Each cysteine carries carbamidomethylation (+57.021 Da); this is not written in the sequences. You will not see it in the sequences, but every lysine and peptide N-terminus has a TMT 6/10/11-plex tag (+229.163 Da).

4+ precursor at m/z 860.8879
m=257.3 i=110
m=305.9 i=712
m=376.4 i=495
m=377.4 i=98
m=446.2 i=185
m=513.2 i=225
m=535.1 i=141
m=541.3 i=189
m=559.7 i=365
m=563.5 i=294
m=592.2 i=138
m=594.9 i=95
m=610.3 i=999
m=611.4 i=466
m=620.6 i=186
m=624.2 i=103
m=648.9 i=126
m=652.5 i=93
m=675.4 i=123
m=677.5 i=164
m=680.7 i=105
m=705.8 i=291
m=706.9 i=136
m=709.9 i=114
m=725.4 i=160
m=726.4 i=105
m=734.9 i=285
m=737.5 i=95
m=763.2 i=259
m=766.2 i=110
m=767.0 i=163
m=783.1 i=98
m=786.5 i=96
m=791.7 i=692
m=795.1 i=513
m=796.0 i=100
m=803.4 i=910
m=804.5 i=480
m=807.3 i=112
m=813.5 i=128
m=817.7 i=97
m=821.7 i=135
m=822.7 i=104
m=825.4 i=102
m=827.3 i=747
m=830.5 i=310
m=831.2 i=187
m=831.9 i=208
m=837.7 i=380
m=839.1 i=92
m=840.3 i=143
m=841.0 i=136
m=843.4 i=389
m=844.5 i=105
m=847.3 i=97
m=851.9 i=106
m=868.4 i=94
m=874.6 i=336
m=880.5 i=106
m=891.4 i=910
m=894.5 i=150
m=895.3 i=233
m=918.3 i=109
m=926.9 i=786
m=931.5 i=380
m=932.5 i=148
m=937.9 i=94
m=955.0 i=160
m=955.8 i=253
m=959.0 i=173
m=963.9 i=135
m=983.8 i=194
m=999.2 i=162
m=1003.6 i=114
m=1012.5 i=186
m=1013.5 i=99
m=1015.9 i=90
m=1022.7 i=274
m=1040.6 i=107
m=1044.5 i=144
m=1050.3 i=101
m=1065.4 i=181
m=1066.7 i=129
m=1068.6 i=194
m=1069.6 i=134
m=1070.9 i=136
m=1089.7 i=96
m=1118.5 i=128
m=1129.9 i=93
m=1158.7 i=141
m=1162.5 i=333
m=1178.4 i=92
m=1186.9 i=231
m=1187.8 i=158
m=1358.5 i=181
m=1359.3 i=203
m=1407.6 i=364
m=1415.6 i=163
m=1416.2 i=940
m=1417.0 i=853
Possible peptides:
1) TDNAGDQ[+0.9840]HGGGGGGGGGAGAAGGGGGGENYDDPHK (30%)
2) TDN[+0.9840]AGDQHGGGGGGGGGAGAAGGGGGGENYDDPHK (20%)
3) something else (50%)
The peaks do not settle the modification site.
Neutral mass: 3439.522 Da
Peak assignments (best match): y2(2+) at 257.3 | y3(2+) at 305.9 | y1 at 376.4 | y1+i at 377.4 | b2 at 446.2 | y2 at 513.2 | b10(2+) or y3-H2O at 592.2 | y3 at 610.3 | y3+i at 611.4 | y4 at 725.4 | b17(2+) or y27(3+) at 791.7 | y14(2+) at 795.1 | b6 at 803.4 | b6+i at 804.5 | b18(2+) at 827.3 | y15(2+) at 830.5 | y5 at 840.3 | b20(2+) at 891.4 | y17(2+) at 894.5 | b21(2+) at 926.9 | b23(2+) at 983.8 | y6 or b24-H2O(2+) at 1003.6 | b24(2+) at 1012.5 | b28(2+) at 1162.5 | y27(2+) at 1186.9 | b31(2+) at 1358.5 | b32(2+) at 1416.2

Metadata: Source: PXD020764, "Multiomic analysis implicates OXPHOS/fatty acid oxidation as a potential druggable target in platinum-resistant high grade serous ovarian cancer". This sample is of Homo sapiens origin. Recorded for this sample: material: cells; health: high grade serous ovarian cancer; extract: acetyl-lysine peptide enrichment (acetylome); multiplexed conditions: cell line pairs (platinum-sensitive and resistant), carboplatin 8 h, 24 h or vehicle, plus bridge channel. Peptides were generated by digestion with trypsin. Instrument: Orbitrap Fusion (fragmentation by CID). Fragments were measured at unit resolution, so match them within 0.5 m/z.